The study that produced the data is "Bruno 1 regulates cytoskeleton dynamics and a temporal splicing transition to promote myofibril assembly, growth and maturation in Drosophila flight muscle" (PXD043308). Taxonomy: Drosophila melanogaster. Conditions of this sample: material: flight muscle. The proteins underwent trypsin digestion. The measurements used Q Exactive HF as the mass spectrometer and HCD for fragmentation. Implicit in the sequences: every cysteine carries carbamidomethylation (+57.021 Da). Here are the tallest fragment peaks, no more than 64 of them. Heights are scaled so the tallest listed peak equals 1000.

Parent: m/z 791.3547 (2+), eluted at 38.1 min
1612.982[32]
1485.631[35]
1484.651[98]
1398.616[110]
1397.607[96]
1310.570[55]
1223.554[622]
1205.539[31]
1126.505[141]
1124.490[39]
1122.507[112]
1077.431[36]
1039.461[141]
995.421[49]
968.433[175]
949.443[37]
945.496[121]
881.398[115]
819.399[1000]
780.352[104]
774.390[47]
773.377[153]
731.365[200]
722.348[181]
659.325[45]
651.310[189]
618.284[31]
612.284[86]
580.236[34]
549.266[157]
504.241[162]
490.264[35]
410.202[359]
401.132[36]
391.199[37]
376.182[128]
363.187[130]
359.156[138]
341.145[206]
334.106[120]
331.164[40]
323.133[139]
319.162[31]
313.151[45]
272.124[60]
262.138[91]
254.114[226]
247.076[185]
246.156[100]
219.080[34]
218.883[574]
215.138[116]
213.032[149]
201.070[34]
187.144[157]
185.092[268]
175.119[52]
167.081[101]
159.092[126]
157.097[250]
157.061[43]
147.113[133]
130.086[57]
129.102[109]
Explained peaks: y13 (1223.554), b2 (185.092), a2 (157.097), b3-18 (254.114), b4-18 (341.145), y7 (651.310), y10 (968.433), y6 (504.241), y11 (1039.461), y12 (1126.505), b4 (359.156), y1 (147.113), y4 (376.182), y9 (881.398), y15 iso1 (1398.616), y1-18 (129.102), y8 (780.352), b2-18 (167.081), y16 (1484.651), y15 (1397.607), y2 (262.138), y13^2 (612.284), b3 (272.124), y1-17 (130.086), y14 (1310.570), a4 (331.164), y3 (319.162), y13-18 (1205.539)
Proposed sequence: PSSSPSASTEFGAGGDK
P(correct): 0.99
Mass error: -0.4 ppm | Explained intensity: 45% | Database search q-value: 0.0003 | Protein: Maternal protein exuperantia (exu, P28750)